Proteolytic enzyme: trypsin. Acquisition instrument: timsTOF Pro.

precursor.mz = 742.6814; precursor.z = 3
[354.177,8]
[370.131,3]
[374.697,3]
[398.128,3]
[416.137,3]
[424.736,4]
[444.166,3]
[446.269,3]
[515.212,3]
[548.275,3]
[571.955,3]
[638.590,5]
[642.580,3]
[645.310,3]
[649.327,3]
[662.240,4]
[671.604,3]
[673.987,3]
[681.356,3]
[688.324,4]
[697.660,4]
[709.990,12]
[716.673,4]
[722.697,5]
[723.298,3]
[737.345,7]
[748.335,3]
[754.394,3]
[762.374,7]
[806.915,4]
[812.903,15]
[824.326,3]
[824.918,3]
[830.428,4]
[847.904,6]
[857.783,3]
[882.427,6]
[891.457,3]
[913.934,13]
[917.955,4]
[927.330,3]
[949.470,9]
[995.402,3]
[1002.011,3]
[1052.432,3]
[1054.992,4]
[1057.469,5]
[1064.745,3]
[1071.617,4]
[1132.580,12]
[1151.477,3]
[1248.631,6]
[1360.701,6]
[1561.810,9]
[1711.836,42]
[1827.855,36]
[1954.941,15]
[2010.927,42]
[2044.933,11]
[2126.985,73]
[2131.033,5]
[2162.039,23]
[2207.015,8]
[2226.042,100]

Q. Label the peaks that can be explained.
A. [(374.697, "y7++"), (515.212, "b6+"), (649.327, "y6+"), (762.374, "y14++"), (812.903, "y15++"), (830.428, "y8-NH3+"), (847.904, "y16-NH3++"), (913.934, "y17++"), (949.470, "y18++"), (1054.992, "y21-H2O++"), (1132.580, "y11+"), (1151.477, "b12+"), (1360.701, "y13+"), (1711.836, "y16+"), (1954.941, "y19+"), (2126.985, "y21+"), (2226.042, "precursor+")]

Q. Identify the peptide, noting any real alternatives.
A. VN(deam)GGADSTYIDGIDVVM(ox)GGGRR (confidence 0.95)

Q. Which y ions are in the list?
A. y6, y7, y11, y13, y14, y15, y16, y17, y18, y19 and y21.

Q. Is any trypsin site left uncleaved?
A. 1, after R21.